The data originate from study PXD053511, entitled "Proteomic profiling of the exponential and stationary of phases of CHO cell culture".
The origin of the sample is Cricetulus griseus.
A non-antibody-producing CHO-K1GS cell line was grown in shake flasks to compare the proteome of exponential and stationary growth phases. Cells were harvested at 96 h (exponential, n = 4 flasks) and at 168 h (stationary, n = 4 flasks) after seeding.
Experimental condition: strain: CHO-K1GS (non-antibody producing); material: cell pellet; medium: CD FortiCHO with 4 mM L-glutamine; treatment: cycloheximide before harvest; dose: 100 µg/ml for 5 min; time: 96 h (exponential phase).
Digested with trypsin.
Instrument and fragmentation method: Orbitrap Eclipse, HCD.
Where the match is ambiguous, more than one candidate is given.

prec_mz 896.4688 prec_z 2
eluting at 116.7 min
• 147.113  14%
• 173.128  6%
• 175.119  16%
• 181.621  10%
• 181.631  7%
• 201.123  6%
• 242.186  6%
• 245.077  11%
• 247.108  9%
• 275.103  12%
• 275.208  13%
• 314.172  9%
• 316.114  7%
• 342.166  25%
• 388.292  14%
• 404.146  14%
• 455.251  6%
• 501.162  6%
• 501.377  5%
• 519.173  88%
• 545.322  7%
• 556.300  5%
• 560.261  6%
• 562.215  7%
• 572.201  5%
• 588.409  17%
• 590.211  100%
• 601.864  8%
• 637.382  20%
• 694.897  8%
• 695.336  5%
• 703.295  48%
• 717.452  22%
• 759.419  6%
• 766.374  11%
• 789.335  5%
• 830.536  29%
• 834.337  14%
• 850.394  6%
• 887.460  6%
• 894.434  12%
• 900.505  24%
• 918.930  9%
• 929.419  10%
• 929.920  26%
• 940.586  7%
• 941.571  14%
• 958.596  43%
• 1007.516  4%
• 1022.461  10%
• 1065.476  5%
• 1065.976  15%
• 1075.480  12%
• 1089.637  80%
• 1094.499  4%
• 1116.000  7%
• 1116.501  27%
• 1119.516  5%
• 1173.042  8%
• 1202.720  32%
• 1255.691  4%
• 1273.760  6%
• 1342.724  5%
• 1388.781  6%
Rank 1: [Gln->pyro-Glu]-QYEDALMQLESILKK
Confidence: 99%
Mods: cyclisation to pyroglutamate on the N-terminus; Calculated mass: 1790.9124 Da; Bond coverage: 13 of 14; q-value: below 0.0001; Precursor neutral mass: 1790.923 Da; Residues the ladder does not order: Q1-Y2
Interpreted peaks:
ion	m/z
b5	590.21
b4	519.17
y9	1089.64
b6	703.30
y8	958.60
y10	1202.72
y7	830.54
y6	717.45
y11^2+	637.38
y5	588.41
b7	834.34
b3	404.15
y8-NH3	941.57
y3	388.29
y1	147.11
y2	275.21
b2	275.10
b9	1075.48
int(ED)	245.08
a2	247.11
y10^2+	601.86
y12^2+	694.90
int(EDA)	316.11
y8-H2O	940.59
a5	562.22
y9^2+	545.32
y11	1273.76
int(SI)	201.12
prec-H2O^2+	887.46
b4-H2O	501.16
y13^2+	759.42
int(SI-CO)	173.13
y12	1388.78
int(LK)	242.19
y4	501.38
b5-H2O	572.20